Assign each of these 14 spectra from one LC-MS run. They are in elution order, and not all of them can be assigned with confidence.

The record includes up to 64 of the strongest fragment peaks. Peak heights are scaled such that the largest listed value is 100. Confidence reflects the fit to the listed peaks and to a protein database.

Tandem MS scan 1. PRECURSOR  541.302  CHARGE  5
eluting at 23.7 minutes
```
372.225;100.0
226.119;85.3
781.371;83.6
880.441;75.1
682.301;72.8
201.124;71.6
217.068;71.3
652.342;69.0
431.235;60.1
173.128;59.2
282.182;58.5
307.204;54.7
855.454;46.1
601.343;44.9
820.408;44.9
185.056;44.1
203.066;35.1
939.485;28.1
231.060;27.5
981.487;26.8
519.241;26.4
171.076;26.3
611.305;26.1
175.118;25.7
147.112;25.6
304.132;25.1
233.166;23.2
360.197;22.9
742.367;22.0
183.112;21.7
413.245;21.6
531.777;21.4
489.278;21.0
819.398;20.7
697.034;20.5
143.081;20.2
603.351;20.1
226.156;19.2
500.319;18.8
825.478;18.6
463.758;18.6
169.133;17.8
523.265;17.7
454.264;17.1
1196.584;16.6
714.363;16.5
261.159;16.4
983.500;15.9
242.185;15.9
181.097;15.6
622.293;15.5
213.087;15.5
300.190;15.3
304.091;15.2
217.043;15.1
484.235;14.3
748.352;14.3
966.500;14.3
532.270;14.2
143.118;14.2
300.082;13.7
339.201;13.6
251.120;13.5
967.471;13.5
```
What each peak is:
- 147.112: y1 +K
- 372.225: y3 +PQ
- 500.319: y4 +K
- 307.204: y5 2+ +I
- 825.478: y7 +PD
- 413.245: y7 2+
- 231.060: b2 +DD
- 742.367: b7
- 1196.584: b11
- 697.034: b19 3+
- 300.082: b3-H2O
- 203.066: a2
Peptide: DDSAKPKPEEVVKPVKEPDIKPQK as its M+1 isotope
How sure: very likely
Modified residues: none
Intensity explained: 19%
Organism: Bos taurus

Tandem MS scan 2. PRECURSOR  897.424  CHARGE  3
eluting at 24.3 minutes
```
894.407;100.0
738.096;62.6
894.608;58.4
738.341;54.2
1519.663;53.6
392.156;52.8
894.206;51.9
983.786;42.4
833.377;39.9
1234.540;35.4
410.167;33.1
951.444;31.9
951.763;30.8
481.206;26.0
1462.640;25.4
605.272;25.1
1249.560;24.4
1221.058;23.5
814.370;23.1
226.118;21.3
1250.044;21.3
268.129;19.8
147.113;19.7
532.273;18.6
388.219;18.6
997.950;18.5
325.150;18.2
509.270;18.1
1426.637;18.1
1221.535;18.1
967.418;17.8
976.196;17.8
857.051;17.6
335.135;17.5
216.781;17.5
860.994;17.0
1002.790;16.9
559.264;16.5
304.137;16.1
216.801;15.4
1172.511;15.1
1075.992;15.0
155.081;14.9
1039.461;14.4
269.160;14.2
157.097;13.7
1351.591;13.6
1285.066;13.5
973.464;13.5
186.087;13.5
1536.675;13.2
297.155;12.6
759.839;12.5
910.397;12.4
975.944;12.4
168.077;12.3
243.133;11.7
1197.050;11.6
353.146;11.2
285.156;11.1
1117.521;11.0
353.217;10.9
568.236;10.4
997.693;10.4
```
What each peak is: no ion series assigned
Peptide: no confident match

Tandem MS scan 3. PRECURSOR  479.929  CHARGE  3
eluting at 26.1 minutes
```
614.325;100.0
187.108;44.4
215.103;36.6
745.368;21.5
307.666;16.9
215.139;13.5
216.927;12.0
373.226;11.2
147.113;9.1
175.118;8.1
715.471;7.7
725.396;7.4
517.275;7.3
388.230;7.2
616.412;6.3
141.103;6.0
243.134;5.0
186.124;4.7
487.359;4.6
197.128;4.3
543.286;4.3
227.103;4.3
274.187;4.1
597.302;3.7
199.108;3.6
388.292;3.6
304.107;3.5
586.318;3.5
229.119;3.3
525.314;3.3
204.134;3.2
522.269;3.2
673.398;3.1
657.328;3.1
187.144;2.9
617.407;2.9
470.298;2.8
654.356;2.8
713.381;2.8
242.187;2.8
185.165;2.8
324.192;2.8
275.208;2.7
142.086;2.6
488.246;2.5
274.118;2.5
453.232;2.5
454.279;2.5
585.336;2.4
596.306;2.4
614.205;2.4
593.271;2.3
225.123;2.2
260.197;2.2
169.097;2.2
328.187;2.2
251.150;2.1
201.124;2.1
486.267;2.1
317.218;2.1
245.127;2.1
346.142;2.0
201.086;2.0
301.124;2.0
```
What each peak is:
- 147.113: y1 +K
- 204.134: y2 +G
- 317.218: y3 +L
- 454.279: y4 +H
- 525.314: y5 +A
- 654.356: y6 +E
- 725.396: y7 +A
- 186.124: b1 +(cam)-K
- 713.381: b6
- 187.108: y2-NH3
- 141.103: b2-H2O 2+
- 199.108: b3-NH3 2+
- 596.306: b5-H2O
- 201.086: internal EA
- 201.124: internal LD-CO
- 229.119: internal LD
- 251.150: internal HL
Peptide: (cam)-KLDEAVAEAHLGK
How sure: toss-up
Not ruled out: K(cam)LDEAVAEAHLGK, long shot
The doubt is over which residue is modified.

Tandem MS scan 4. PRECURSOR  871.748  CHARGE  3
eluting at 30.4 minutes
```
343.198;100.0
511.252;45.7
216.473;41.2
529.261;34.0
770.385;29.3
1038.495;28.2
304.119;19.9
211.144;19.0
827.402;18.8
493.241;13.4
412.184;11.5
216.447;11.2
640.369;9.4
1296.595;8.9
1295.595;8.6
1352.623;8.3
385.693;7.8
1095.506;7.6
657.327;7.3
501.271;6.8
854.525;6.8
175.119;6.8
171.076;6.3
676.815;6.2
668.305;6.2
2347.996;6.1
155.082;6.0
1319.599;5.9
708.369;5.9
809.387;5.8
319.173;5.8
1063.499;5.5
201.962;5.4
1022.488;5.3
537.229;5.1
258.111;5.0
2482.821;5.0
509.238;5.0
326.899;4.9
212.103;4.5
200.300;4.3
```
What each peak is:
- 175.119: y1 +R
- 319.173: y3 +GS
- 657.327: y7
- 770.385: y8 +P(ox)
- 385.693: y8 2+
- 827.402: y9 +G
- 1038.495: y11 +PN
- 1095.506: y12 +G
- 1295.595: y14 +P(ox)S
- 1352.623: y15 +G
- 676.815: y15 2+
- 809.387: b9
- 668.305: y15-NH3 2+
- 537.229: b6-NH3
- 509.238: internal P(ox)P(ox)GPAG
- 1296.595: y14 13C
Peptide: GENGPVGPTGPVGAAGP(ox)SGPNGP(ox)P(ox)GPAGSR
How sure: long shot

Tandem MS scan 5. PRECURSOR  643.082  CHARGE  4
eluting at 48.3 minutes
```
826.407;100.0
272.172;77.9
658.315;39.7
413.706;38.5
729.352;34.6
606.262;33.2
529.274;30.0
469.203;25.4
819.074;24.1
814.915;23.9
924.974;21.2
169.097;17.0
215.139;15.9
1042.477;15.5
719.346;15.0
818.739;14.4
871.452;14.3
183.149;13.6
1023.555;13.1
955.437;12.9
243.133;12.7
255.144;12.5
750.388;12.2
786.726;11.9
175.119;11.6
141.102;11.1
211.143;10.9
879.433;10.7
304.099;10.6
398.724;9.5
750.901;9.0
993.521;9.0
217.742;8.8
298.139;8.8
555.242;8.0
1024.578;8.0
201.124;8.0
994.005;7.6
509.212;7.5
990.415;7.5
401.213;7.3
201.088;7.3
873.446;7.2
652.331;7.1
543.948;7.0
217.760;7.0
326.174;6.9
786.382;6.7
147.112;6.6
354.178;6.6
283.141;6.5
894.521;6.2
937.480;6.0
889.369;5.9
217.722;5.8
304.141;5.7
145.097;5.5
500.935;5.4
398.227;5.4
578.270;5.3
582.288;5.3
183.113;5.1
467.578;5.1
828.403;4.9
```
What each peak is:
- 175.119: y1 +R
- 272.172: y2 +P
- 401.213: y3 +E
- 529.274: y4 +Q
- 658.315: y5 +E
- 729.352: y6 +A
- 826.407: y7 +P
- 413.706: y7 2+
- 955.437: y8 +E
- 924.974: y16 2+
- 993.521: y17 2+ +H
- 786.382: y21 3+
- 818.739: y22 3+ +P
- 211.143: b2 +IP
- 582.288: b6
- 719.346: b7 +H
- 652.331: b12 2+
- 871.452: b16 2+
- 255.144: y2-NH3
- 750.901: y13-NH3 2+
- 183.149: a2
- 141.102: internal PA-CO
- 169.097: internal PA
- 201.088: internal AE
- 283.141: internal PGQ
- 298.139: internal EPA
- 354.178: internal PGQA
- 469.203: internal PGQAD
- 555.242: internal PAEQE
- 606.262: internal PGQADH
- 819.074: y22 3+ 13C
Peptide: IPGQADHPSFRPLPVEPAEQEPR as its M+2 isotope
How sure: near certain
Modified residues: none
Intensity explained: 69%
Organism: Bos taurus

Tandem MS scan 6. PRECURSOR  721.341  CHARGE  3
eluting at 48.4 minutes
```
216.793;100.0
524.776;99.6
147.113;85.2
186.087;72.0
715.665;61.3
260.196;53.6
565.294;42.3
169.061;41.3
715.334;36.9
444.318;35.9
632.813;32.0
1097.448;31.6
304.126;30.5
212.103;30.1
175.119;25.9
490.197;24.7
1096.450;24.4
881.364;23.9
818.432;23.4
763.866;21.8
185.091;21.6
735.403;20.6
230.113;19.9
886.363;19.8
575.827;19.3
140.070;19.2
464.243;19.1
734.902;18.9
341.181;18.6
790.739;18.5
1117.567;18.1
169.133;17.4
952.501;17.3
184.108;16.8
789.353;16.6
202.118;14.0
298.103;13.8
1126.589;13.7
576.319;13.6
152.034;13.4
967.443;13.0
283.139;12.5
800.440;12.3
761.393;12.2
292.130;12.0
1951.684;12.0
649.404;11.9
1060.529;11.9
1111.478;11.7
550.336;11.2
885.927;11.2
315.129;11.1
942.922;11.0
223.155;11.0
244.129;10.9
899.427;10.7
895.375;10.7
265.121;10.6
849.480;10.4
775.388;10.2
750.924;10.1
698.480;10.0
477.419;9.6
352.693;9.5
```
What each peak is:
- 147.113: y1 +K
- 260.196: y2 +L
- 444.318: y4 +AL
- 524.776: y9 2+
- 632.813: y11 2+ +TN(deam)
- 763.866: y13 2+ +FD
- 230.113: b2 +QT
- 895.375: b15 2+
- 212.103: b2-H2O
- 490.197: b4-H2O
- 881.364: b7-NH3
- 1096.450: b9-H2O
- 1097.448: b9-NH3
- 886.363: b15-H2O 2+
- 202.118: a2
- 715.334: precursor-H2O 3+
- 715.665: precursor-NH3 3+
- 244.129: internal DK
Peptide: QTYDKFDTN(deam)MRSDDALLK
How sure: near certain
Modified residues: deamidation on N9
Intensity explained: 42%

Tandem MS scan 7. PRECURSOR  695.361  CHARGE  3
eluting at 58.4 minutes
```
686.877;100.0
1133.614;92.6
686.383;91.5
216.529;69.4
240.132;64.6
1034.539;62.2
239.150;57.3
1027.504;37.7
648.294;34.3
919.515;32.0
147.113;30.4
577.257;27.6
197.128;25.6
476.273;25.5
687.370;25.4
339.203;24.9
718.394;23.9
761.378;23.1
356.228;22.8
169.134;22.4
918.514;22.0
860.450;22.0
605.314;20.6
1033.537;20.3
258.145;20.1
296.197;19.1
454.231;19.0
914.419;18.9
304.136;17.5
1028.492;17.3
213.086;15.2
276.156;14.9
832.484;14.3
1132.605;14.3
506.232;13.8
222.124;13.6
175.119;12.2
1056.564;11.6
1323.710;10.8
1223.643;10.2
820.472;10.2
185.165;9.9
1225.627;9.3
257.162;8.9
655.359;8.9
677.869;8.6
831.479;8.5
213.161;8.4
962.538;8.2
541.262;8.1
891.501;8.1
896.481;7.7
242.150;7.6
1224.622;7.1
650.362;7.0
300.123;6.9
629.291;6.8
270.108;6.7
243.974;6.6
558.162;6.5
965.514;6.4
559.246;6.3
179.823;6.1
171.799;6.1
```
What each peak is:
- 175.119: y1 +R
- 577.257: y5
- 648.294: y6 +A
- 761.378: y7 +I
- 860.450: y8 +V
- 1056.564: y10 +PV
- 914.419: b8
- 1027.504: b9 +I
- 718.394: b13 2+
- 559.246: y5-H2O
Peptide: VVDGREEEIPVVIAASEDR as its M+1 isotope
How sure: very likely
Modified residues: none
Intensity explained: 15%
Organism: Bos taurus

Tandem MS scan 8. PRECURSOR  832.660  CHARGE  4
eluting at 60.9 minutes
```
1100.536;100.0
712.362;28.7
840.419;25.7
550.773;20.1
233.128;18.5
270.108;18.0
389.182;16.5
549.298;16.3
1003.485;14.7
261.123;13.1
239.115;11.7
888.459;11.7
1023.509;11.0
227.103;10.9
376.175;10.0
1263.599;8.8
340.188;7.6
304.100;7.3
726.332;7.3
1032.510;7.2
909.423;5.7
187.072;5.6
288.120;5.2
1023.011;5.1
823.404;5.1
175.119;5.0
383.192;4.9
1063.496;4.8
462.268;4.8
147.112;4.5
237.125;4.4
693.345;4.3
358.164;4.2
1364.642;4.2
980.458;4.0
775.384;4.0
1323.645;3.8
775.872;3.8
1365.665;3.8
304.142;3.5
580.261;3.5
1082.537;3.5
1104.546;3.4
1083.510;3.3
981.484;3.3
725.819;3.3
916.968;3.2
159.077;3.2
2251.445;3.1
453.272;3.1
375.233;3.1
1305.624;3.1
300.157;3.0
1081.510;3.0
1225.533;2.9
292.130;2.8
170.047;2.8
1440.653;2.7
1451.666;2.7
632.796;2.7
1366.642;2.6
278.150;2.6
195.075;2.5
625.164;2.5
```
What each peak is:
- 175.119: y1 +R
- 375.233: y3 +SI
- 462.268: y4 +S
- 549.298: y5 +S
- 712.362: y6 +Y
- 840.419: y7 +Q
- 1003.485: y8 +Y
- 1100.536: y9 +P
- 550.773: y9 2+
- 1263.599: y10 +Y
- 1364.642: y11 +T
- 775.872: y13 2+ +GE
- 239.115: b2 +TH
- 376.175: b3 +H
- 580.261: b5 +GF
- 693.345: b6 +L
- 909.423: b8 +TD
- 980.458: b9 +A
- 1081.510: b10 +T
- 1323.645: b12 +KN
- 775.384: b14 2+ +PE
- 888.459: b16 2+ +II
- 916.968: b17 2+ +G
- 981.484: b18 2+ +E
- 823.404: y7-NH3
- 1082.537: y9-H2O
- 1083.510: y9-NH3
- 358.164: b3-H2O
- 1063.496: b10-H2O
- 1305.624: b12-H2O
- 1023.011: b19-H2O 2+
- 1023.509: b19-NH3 2+
- 1104.546: b20-H2O 2+
- 159.077: internal DA-CO
- 187.072: internal DA
- 227.103: internal PE
- 233.128: internal YP-CO
- 261.123: internal YP
- 270.108: internal TDA-H2O
- 288.120: internal TDA
- 292.130: internal YQ
- 300.157: internal IGE
- 340.188: internal PEI
- 389.182: internal PYQ
- 453.272: internal PEII
Peptide: THHGFLTDATKNPEIIGETYPYQYSSSIR as its M+2 isotope
How sure: near certain
Modified residues: none
Intensity explained: 86%
Organism: Bos taurus

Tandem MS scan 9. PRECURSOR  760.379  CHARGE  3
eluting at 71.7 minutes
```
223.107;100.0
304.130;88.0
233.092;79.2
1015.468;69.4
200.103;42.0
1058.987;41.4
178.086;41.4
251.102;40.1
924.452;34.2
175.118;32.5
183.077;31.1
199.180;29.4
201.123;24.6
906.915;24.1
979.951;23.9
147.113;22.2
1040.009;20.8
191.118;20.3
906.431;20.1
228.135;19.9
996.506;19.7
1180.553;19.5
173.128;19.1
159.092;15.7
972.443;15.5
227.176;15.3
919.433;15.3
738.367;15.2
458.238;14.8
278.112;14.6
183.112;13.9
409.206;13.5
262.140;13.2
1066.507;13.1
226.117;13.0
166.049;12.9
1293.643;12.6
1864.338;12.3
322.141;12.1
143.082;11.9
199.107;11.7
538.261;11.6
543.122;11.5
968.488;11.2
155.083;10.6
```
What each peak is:
- 147.113: y1 +K
- 262.140: y2 +D
- 409.206: y3 +F
- 538.261: y4 +E
- 738.367: y6 +TV
- 996.506: y18 2+
- 1040.009: y19 2+ +S
- 200.103: b2 +AQ
- 1066.507: b20 2+
- 183.077: b2-NH3
Peptide: AQSGEEDLRSPISGLTVEFDK as its M+1 isotope
How sure: very likely
Modified residues: none
Intensity explained: 18%
Organism: Bos taurus

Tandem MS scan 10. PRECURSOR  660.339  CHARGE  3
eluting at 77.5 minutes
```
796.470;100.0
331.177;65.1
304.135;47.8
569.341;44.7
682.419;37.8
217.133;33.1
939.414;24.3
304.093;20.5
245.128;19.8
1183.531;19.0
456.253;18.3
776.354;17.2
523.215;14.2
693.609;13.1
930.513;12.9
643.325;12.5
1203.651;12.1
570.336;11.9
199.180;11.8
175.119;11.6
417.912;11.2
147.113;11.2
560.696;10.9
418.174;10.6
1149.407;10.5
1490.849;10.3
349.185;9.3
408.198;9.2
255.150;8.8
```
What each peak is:
- 147.113: y1 +K
- 349.185: y2 +W(ox)
- 776.354: y6
- 939.414: y7 +Y
- 1183.531: y9 +PF
- 456.253: b4
- 569.341: b5 +L
- 682.419: b6 +L
- 796.470: b7 +N
- 1203.651: b10 +PFY
- 331.177: y2-H2O
- 643.325: y5-H2O
- 217.133: internal PF-CO
- 245.128: internal PF
- 523.215: internal PFYD
Peptide: RLGELLNPFYDPSQW(ox)K
How sure: likely

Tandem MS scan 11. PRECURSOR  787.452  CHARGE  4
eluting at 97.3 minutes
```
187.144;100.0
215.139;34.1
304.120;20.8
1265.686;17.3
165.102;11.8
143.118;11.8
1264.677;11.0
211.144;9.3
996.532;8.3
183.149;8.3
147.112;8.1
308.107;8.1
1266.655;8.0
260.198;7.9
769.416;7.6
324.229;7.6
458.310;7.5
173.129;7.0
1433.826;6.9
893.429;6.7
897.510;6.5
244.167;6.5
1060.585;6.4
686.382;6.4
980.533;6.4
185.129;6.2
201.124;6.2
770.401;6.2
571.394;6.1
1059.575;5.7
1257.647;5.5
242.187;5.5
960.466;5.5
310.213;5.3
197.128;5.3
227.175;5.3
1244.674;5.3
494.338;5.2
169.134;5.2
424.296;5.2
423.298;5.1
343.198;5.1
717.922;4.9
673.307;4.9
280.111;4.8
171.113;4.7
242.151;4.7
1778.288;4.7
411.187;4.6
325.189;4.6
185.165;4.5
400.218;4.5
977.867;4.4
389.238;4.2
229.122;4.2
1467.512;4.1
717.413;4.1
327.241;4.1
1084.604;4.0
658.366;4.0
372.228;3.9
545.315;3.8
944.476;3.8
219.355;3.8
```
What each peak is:
- 147.112: y1 +K
- 260.198: y2 +L
- 389.238: y3 +E
- 996.532: y8
- 1433.826: y12
- 717.413: y12 2+
- 897.510: y23 3+
- 977.867: y26 3+ +AGL
- 215.139: b2 +TL
- 343.198: b4 +AG
- 242.187: y2-H2O
- 197.128: b2-H2O
- 325.189: b4-H2O
- 187.144: a2
- 242.151: internal LAG
- 310.213: internal PVL
- 324.229: internal LPL
- 423.298: internal PLLV
- 717.922: y12 2+ 13C
Peptide: TLAGLPLLVAYKEDEVPVLKDELIHELK as its M+1 isotope
How sure: very likely
Modified residues: none
Intensity explained: 44%
Organism: Bos taurus

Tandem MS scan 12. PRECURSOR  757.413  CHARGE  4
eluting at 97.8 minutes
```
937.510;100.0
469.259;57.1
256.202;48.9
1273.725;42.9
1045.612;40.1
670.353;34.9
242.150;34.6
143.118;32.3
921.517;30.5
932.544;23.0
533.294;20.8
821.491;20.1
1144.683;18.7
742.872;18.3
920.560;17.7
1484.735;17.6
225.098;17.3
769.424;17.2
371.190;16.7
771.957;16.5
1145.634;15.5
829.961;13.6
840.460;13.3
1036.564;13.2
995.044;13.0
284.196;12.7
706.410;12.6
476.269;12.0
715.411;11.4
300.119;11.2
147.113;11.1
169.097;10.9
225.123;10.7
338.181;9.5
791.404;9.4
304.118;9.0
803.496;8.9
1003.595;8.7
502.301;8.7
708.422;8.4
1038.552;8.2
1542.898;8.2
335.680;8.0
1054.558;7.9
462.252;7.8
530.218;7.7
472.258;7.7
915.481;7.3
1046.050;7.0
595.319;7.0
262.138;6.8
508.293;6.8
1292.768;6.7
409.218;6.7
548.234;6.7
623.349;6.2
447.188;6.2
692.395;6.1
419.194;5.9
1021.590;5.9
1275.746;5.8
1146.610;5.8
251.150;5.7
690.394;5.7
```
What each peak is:
- 147.113: y1 +K
- 262.138: y2 +D
- 462.252: y4 +SL
- 533.294: y5 +A
- 670.353: y6 +H
- 335.680: y6 2+
- 769.424: y7 +V
- 840.460: y8 +A
- 937.510: y9 +P
- 469.259: y9 2+
- 1038.552: y10 +T
- 1484.735: y14
- 742.872: y14 2+
- 284.196: b2 +(cam)-LL
- 508.293: b4 +SH
- 595.319: b5 +S
- 821.491: b7 +LL
- 920.560: b8 +V
- 1021.590: b9 +T
- 1292.768: b12 +LAS
- 715.411: b13 2+ +H
- 1542.898: b14 +L
- 771.957: b14 2+
- 921.517: b17 2+ +PSD
- 995.044: b18 2+ +F
- 690.394: b6-H2O
- 1003.595: b9-H2O
- 502.301: b9-H2O 2+
- 706.410: b13-H2O 2+
- 1036.564: b19-H2O 2+
- 143.118: a1
- 256.202: a2
- 169.097: internal PA
- 225.098: internal SH
- 251.150: internal HL
- 300.119: internal PSD
- 338.181: internal LSH
- 409.218: internal LASH
- 447.188: internal PSDF
- 548.234: internal PSDFT
Peptide: (cam)-LLSHSLLVTLASHLPSDFTPAVHASLDK
How sure: likely

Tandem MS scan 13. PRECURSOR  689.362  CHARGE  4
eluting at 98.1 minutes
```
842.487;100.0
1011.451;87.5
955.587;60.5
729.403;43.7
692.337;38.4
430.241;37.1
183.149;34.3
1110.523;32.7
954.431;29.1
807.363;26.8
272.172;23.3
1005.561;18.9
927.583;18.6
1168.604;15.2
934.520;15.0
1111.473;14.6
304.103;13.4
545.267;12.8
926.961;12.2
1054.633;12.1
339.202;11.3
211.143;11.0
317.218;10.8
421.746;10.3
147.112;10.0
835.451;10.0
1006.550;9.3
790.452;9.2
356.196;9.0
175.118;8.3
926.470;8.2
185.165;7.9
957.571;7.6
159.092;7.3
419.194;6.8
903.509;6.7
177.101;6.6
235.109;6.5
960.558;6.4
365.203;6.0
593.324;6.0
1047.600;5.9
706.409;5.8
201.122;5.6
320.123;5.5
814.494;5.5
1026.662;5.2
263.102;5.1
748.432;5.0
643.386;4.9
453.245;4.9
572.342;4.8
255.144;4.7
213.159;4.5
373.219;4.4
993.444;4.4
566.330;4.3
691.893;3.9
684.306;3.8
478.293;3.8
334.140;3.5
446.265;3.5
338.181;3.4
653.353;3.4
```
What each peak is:
- 147.112: y1 +K
- 317.218: y3 +GL
- 446.265: y4 +E
- 593.324: y5 +F
- 706.409: y6 +L
- 835.451: y7 +E
- 934.520: y8 +V
- 1005.561: y9 +A
- 1168.604: y10 +Y
- 926.470: y17 2+
- 211.143: b2 +PL
- 339.202: b3 +Q
- 453.245: b4 +N
- 566.330: b5 +L
- 653.353: b6 +S
- 903.509: b8 +LH
- 748.432: b7-H2O
- 183.149: a2
Peptide: PLQNLSLHPGSSAFHYAVELFEGLK
How sure: near certain
Modified residues: none
Intensity explained: 20%
Organism: Bos taurus

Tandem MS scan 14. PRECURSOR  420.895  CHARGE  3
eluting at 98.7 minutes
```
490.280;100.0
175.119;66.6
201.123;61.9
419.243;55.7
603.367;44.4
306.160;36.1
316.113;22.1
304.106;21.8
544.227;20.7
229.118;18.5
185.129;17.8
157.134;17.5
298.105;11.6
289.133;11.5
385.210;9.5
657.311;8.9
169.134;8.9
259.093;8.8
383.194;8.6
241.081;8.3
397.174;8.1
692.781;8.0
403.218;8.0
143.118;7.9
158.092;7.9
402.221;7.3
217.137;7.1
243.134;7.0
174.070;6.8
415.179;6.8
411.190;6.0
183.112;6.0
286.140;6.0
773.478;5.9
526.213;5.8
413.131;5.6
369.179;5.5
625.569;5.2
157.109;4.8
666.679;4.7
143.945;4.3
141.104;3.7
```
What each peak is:
- 175.119: y1 +R
- 306.160: y2 +M
- 419.243: y3 +L
- 490.280: y4 +A
- 603.367: y5 +L
- 773.478: y7 +GI
- 229.118: b2 +DL
- 544.227: b5 +EEG
- 657.311: b6 +I
- 157.109: y1-H2O
- 158.092: y1-NH3
- 289.133: y2-NH3
- 402.221: y3-NH3
- 526.213: b5-H2O
- 201.123: a2
- 157.134: internal LA-CO
- 185.129: internal LA
- 241.081: internal EE-H2O
- 243.134: internal LE
- 259.093: internal EE
- 298.105: internal EEG-H2O
- 316.113: internal EEG
Peptide: DLEEGILALMR as its M+1 isotope
How sure: near certain
Modified residues: none
Intensity explained: 79%

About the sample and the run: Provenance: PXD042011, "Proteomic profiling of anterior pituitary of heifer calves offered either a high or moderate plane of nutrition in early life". Biological source: Bos taurus. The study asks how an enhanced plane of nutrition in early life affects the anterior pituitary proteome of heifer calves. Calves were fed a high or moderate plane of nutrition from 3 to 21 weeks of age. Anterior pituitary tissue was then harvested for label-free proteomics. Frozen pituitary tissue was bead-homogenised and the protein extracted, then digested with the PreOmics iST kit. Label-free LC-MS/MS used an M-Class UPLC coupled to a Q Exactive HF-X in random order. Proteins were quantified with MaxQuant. Conditions of this sample: material: anterior pituitary; time: 21 weeks of age. Protein digestion was performed with trypsin. Note that fragmentation was by HCD.